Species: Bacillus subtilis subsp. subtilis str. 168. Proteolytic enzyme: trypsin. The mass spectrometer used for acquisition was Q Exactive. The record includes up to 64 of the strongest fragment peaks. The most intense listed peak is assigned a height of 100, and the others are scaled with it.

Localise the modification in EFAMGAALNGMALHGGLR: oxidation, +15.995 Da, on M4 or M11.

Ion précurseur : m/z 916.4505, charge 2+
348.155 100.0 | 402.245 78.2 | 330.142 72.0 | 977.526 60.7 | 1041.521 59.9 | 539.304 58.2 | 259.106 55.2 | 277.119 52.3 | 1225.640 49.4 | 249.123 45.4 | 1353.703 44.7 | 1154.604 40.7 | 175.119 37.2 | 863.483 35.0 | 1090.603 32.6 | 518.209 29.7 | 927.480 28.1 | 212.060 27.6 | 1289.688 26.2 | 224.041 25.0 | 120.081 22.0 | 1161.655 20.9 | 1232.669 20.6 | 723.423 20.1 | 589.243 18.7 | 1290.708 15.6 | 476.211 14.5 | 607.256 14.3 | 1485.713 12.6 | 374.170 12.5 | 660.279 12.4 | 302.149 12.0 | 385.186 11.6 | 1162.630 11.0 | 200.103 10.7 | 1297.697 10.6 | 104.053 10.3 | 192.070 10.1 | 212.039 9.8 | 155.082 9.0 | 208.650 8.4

There is a fit between y_10 at 1041.521, y_12 at 1225.640 and y_14 at 1353.703 and M11, and none between y_10 at 1041.521, y_12 at 1225.640 and y_14 at 1353.703 and M4. EFAMGAALNGM[+15.9949]ALHGGLR, with M11 as the site.

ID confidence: high, 99%
Peaks accounted for:
104.053 immonium M
120.081 immonium F
175.119 y_1
200.103 internal GAA
249.123 a_2
259.106 b_2-18
277.119 b_2
330.142 b_3-18
348.155 b_3
402.245 y_4
518.209 b_5-18
539.304 y_5
589.243 b_6-18
607.256 b_6
660.279 b_7-18
723.423 y_7
863.483 y_9-64
927.480 y_9
977.526 y_10-64
1041.521 y_10
1090.603 y_11-64
1154.604 y_11
1225.640 y_12
1353.703 y_14